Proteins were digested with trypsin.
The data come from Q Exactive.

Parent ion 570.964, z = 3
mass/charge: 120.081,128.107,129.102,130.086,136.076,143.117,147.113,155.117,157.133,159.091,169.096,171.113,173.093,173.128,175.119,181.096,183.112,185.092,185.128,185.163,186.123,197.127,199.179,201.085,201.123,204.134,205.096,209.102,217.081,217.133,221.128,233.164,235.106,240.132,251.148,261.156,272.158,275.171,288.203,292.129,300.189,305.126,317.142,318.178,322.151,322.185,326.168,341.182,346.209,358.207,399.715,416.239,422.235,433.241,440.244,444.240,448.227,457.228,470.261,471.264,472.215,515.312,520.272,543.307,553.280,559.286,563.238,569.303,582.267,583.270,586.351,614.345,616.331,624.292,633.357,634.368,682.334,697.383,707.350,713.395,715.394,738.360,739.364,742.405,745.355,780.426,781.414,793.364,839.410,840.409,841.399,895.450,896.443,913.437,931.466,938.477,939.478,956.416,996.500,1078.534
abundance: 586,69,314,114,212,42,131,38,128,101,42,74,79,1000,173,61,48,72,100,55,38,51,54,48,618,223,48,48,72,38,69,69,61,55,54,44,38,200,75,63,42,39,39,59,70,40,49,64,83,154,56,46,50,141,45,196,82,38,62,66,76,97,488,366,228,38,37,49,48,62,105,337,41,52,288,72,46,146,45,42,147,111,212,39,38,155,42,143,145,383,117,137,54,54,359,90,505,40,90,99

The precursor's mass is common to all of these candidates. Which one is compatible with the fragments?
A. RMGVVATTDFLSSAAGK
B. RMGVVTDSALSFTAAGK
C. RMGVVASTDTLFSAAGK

RMGVVATTDFLSSAAGK, choice A. Matched b and y ions: 18 for A, 10 for B and 9 for C.

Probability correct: 0.99
Ions assigned:
mz,ion
120.081,F immonium
520.272,y6
543.307,b5
931.466,b9
614.345,b6
129.102,y1-H2O
633.357,y7
204.134,y2
275.171,y3
444.240,b4
780.426,y8
715.394,b7
697.383,b7-H2O
433.241,y5
895.450,y9
147.113,y1
130.086,y1-NH3
586.351,a6
1078.534,b10
515.312,a5
996.500,y10
346.209,y4
448.227,y9(2+)
399.715,b8-H2O(2+)
616.331,y7-NH3
186.123,y2-H2O
457.228,b9-H2O(2+)
272.158,b5(2+)
Likely also present: TVVTGVEMFR/2 at m/z 569.80, with y1 175.119, b2 201.123, b3 300.189, y2 322.185, y4 582.267, y6 738.360, y7 839.410, y8 938.477